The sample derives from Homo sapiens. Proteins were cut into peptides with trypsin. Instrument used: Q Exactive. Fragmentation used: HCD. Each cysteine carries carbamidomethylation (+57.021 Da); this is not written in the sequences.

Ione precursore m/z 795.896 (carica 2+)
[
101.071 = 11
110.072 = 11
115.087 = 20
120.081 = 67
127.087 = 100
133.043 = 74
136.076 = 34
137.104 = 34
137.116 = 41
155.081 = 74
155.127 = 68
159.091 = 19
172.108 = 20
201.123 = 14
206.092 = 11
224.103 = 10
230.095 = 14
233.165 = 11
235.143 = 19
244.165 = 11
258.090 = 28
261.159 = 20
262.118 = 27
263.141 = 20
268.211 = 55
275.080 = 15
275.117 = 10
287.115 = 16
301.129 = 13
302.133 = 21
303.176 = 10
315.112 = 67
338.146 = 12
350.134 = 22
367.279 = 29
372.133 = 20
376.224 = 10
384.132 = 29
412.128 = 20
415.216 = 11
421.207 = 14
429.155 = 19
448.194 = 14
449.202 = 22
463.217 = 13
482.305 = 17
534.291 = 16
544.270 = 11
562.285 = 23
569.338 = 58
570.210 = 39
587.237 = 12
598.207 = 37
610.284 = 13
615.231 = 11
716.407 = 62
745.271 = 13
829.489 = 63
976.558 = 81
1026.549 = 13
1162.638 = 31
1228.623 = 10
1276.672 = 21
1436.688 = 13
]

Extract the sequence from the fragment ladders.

The 2+ precursor ion, m/z 795.896, has neutral mass 1589.777 Da.

The y series is read from the C-terminus and starts from water plus a proton (19.018):
y1 155.127: +136.109 = K(+8.01)
y2 268.211: +113.084 = L/I
y3 367.279: +99.068 = V
y4 482.305: +115.026 = D
y5 569.338: +87.033 = S
y6 716.407: +147.069 = F
y7 829.489: +113.082 = L/I
y8 976.558: +147.069 = F
y9 1162.638: +186.080 = W
y10 1276.672: +114.034 = N
From the final y ion to the whole peptide (MH+): 314.11 = a gap of unknown composition

With a proton (1.007) as the starting point, the b ladder from the N-terminus reads:
b2 155.081: +154.074 = possibly G + P (order not shown)
b3 315.112: +160.031 = C(+57.02)
b4 429.155: +114.043 = N
b5 615.231: +186.076 = W

Reading, N- to C-terminus: <gap 154.074>CNWFLFSDVLK[Label:13C(6)15N(2)] (unresolved stretches are given as masses). I and L are not distinguished.

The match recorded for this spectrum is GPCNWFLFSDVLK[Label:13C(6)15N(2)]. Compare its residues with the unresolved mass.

- GP: calculated 154.074, observed 154.074
The peptide's calculated mass is 1589.779 Da.

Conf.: secure, 99%
Explained peaks:
mz,ion
120.08,immonium F
127.09,a2+
133.04,immonium C(cam)
137.12,y1-H2O+
155.08,b2+
155.13,y1+
159.09,immonium W
230.10,PC-CO internal
233.17,FL-CO internal
258.09,PC internal
261.16,FL internal
268.21,y2+
275.08,CN internal
287.12,a3+
301.13,NW internal
302.13,SDV internal
315.11,b3+
350.13,FSD internal
367.28,y3+
372.13,PCN internal
412.13,b4-NH3+
415.22,SDVL internal
429.16,b4+
448.19,NWF internal
449.20,FSDV internal
463.22,LFSD internal
482.31,y4+
569.34,y5+
587.24,a5+
598.21,b5-NH3+
615.23,b5+
716.41,y6+
745.27,b6-NH3+
829.49,y7+
976.56,y8+
1162.64,y9+
1276.67,y10+